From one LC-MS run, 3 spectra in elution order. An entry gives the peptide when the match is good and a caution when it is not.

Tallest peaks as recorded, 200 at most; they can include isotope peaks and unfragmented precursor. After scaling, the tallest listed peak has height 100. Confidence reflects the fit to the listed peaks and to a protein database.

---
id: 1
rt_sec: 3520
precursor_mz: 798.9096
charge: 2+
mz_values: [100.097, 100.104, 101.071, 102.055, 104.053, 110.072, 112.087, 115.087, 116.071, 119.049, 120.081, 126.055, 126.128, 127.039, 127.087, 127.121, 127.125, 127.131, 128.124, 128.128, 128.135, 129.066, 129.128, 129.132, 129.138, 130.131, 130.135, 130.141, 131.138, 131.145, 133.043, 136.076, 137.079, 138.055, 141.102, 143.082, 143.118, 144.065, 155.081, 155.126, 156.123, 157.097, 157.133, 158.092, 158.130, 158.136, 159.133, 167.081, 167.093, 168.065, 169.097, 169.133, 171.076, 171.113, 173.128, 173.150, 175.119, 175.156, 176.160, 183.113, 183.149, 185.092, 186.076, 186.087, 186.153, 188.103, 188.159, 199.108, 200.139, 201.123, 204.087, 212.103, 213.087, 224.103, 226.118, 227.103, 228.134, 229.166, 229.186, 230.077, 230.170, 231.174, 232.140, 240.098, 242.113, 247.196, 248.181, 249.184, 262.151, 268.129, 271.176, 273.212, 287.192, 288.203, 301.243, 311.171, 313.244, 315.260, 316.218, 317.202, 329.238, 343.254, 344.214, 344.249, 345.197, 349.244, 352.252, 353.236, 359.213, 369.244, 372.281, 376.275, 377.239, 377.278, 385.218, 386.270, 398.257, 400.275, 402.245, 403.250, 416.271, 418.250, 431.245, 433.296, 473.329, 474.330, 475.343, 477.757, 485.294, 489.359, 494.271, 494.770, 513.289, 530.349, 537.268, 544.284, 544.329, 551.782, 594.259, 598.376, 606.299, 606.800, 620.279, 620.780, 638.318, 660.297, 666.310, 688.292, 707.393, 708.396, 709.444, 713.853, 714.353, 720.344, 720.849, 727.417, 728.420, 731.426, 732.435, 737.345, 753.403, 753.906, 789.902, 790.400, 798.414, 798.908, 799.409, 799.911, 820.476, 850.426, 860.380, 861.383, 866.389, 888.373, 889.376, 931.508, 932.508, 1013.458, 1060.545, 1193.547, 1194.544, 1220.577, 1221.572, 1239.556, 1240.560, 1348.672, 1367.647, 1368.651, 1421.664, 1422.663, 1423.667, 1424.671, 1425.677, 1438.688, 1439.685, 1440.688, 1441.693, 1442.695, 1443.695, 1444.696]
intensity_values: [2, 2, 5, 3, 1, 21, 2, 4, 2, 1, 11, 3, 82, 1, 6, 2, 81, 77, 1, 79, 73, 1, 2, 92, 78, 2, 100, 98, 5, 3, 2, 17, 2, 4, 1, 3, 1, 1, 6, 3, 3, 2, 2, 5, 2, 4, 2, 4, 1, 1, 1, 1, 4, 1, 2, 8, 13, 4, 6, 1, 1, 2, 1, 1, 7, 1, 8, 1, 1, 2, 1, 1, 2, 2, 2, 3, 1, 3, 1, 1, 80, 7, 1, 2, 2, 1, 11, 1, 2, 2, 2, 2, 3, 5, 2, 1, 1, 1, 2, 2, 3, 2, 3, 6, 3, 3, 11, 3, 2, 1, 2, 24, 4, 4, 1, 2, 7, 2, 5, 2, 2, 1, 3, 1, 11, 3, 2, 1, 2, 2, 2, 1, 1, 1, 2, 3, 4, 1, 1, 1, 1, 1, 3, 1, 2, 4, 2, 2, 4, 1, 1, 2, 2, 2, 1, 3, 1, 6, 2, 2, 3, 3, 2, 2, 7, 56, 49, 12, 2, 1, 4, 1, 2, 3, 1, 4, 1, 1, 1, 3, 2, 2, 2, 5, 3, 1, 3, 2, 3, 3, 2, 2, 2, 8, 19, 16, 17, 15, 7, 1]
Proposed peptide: (tmt)-FC(cam)EAEFSVK(tmt) and a sodium ion in place of a proton (+21.982 Da), position not fixed by the fragments [tentative]
Peak assignments:
102.055 immonium E
120.081 immonium F
126.128 reporter ion
127.121 reporter ion
127.125 reporter ion
127.131 reporter ion
128.124 reporter ion
128.128 reporter ion
128.135 reporter ion
129.128 reporter ion
129.132 reporter ion
129.138 reporter ion
130.131 reporter ion
130.135 reporter ion
130.141 reporter ion
131.138 reporter ion
131.145 reporter ion
133.043 immonium C(cam)
230.170 intact tag
231.174 intact tag isotope
349.244 a1
376.275 y1
377.239 b1
377.278 y1 isotope
475.343 y2
537.268 b2
638.318 a3
666.310 b3
709.444 y4
737.345 b4
789.902 precursor-H2O++
790.400 precursor-NH3++
798.908 precursor++
799.409 precursor++ isotope
799.911 precursor++ 2nd isotope
860.380 a5
861.383 a5 isotope
888.373 b5
889.376 b5 isotope
931.508 y6
932.508 y6 isotope
1060.545 y7
1220.577 y8
1221.572 y8 isotope

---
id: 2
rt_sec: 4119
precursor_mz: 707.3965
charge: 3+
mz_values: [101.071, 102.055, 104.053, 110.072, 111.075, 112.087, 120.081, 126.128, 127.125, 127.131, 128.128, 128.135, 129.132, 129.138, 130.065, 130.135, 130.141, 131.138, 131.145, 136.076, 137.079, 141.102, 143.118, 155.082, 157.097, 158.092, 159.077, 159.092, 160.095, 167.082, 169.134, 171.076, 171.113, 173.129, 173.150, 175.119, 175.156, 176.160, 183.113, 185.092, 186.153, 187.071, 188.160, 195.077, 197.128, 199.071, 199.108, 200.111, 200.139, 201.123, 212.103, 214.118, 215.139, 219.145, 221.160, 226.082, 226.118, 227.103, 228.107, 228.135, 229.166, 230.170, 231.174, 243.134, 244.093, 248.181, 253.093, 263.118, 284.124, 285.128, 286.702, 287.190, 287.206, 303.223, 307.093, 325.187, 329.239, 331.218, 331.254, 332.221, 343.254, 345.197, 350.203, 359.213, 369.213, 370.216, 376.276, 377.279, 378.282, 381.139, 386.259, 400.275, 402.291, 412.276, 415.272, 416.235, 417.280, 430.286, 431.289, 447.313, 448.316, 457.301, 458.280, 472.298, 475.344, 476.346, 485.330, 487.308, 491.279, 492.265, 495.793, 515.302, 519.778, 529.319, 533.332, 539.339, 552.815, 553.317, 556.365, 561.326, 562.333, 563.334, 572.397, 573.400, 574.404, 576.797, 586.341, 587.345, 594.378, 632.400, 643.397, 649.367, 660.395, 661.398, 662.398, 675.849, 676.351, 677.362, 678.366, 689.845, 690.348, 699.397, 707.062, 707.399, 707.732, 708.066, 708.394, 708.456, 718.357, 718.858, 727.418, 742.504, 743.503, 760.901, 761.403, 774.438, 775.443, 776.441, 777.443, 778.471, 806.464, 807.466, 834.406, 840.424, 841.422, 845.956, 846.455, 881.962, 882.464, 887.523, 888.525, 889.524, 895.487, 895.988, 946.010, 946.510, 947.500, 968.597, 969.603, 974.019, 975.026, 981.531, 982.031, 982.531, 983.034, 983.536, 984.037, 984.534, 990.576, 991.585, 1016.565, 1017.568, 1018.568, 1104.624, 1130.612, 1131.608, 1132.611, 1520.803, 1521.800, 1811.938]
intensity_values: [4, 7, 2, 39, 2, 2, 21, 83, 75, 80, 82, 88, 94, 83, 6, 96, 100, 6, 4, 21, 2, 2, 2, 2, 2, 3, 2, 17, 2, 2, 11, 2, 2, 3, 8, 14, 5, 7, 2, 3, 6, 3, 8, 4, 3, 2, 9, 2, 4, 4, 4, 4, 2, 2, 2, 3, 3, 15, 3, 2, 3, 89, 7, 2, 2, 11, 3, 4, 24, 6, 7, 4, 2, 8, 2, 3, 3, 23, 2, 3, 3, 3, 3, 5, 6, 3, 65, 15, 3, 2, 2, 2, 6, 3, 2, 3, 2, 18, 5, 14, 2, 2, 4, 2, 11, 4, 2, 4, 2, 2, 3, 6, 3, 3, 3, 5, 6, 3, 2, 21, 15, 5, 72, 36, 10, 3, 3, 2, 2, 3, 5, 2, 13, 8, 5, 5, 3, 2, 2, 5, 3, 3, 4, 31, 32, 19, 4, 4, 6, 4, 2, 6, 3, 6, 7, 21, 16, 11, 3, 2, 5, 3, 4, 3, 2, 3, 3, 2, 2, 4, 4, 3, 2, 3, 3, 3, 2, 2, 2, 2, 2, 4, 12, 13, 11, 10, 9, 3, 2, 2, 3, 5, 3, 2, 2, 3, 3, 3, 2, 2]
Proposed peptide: (tmt)-TVMVNIENPEGIPVK(tmt) + a sodium ion in place of a proton (+21.982 Da) (site open) [good]
Peak assignments:
102.055 immonium E
104.053 immonium M
126.128 reporter ion
127.125 reporter ion
127.131 reporter ion
128.128 reporter ion
128.135 reporter ion
129.132 reporter ion
129.138 reporter ion
130.135 reporter ion
130.141 reporter ion
131.138 reporter ion
131.145 reporter ion
230.170 intact tag
231.174 intact tag isotope
286.702 y3++
287.206 y3++ isotope
303.223 a1
331.218 b1
332.221 b1 isotope
376.276 y1
377.279 y1 isotope
378.282 y1 2nd isotope
402.291 a2
412.276 b2-H2O
430.286 b2
431.289 b2 isotope
475.344 y2
476.346 y2 isotope
495.793 y7++
533.332 a3
552.815 y8++
553.317 y8++ isotope
561.326 b3
562.333 b3 isotope
563.334 b3 2nd isotope
572.397 y3
573.400 y3 isotope
574.404 y3 2nd isotope
632.400 a4
660.395 b4
661.398 b4 isotope
662.398 b4 2nd isotope
707.399 precursor+++
707.732 precursor+++ isotope
708.066 precursor+++ 2nd isotope
742.504 y5
743.503 y5 isotope
774.438 b5
775.443 b5 isotope
776.441 b5 2nd isotope
777.443 b5 3rd isotope
845.956 y13++
846.455 y13++ isotope
887.523 b6
888.525 b6 isotope
889.524 b6 2nd isotope
895.487 y14++
895.988 y14++ isotope
990.576 y7
991.585 y7 isotope
1016.565 b7
1104.624 y8
1130.612 b8

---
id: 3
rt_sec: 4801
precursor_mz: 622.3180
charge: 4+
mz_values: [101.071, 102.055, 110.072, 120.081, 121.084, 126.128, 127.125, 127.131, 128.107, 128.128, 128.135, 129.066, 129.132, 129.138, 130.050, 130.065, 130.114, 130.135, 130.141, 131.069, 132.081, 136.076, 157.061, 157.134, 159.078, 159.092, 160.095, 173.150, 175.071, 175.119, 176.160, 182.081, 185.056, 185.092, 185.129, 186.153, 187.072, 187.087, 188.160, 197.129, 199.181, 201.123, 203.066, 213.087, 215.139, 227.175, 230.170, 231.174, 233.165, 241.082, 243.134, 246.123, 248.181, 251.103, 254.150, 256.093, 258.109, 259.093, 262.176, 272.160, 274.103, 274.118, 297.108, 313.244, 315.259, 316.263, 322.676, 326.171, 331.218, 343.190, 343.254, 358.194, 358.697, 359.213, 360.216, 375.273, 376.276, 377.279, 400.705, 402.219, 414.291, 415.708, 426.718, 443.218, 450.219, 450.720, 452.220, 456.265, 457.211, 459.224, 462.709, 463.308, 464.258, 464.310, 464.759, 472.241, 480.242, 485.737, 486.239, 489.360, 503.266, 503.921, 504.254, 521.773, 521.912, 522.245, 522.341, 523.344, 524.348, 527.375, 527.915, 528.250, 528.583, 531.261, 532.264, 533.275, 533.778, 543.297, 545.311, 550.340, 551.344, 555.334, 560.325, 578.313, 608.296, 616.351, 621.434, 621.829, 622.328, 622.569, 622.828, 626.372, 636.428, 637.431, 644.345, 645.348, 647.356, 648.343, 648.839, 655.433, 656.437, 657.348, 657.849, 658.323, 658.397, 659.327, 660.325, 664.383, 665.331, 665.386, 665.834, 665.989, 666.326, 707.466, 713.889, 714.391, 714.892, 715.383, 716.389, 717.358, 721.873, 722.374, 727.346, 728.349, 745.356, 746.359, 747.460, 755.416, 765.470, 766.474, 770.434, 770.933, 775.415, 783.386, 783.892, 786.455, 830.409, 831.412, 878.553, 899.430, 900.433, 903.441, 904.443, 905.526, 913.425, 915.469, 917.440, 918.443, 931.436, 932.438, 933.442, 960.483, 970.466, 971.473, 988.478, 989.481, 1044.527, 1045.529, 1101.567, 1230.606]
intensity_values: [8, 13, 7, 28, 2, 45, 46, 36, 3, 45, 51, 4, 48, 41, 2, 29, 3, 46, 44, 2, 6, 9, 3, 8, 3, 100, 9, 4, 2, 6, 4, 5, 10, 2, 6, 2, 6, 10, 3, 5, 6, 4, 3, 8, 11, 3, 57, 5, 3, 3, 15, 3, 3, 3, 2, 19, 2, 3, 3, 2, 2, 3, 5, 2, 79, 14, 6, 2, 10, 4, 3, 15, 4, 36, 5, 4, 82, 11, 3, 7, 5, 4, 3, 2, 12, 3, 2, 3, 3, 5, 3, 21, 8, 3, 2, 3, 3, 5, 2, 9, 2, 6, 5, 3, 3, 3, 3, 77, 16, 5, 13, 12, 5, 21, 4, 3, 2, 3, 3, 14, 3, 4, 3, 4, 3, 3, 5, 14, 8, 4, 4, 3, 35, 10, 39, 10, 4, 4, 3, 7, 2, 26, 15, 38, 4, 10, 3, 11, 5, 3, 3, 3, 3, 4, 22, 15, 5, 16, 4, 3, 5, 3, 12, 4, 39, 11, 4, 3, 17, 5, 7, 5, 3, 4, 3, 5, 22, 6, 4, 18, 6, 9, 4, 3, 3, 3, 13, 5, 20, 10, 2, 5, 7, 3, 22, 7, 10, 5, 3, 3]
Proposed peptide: (tmt)-EPSDSWLIASLDLQNSSK(tmt) and a calcium ion in place of two protons (+37.947 Da), position not fixed by the fragments [good]
Peak assignments:
101.071 immonium Q
102.055 immonium E
126.128 reporter ion
127.125 reporter ion
127.131 reporter ion
128.128 reporter ion
128.135 reporter ion
129.132 reporter ion
129.138 reporter ion
130.135 reporter ion
130.141 reporter ion
159.092 immonium W
160.095 immonium W isotope
230.170 intact tag
231.174 intact tag isotope
254.150 internal IAS-H2O
272.160 internal IAS
331.218 a1
359.213 b1
360.216 b1 isotope
376.276 y1
377.279 y1 isotope
456.265 b2
463.308 y2
464.310 y2 isotope
543.297 b3
550.340 y3
551.344 y3 isotope
647.356 y4-NH3
658.323 b4
659.327 b4 isotope
660.325 b4 2nd isotope
664.383 y4
665.331 y10++
665.386 y4 isotope
665.834 y10++ isotope
717.358 a5
721.873 y11++
722.374 y11++ isotope
727.346 b5-H2O
728.349 b5-H2O isotope
745.356 b5
746.359 b5 isotope
775.415 y5-NH3
903.441 a6
904.443 a6 isotope
905.526 y6
913.425 b6-H2O
931.436 b6
932.438 b6 isotope
933.442 b6 2nd isotope
1044.527 b7
1045.529 b7 isotope

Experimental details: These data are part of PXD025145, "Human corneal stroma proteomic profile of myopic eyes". Source species: Homo sapiens. Conditions of this sample: run type: fraction series; material: corneal stroma tissue (surgical lenticule); clinical group: myopia; tmt channels: low myopia (3 pools) and high myopia (3 pools); fraction: fraction 8. Digestion protease: trypsin. How were the spectra acquired? On Q Exactive, using HCD.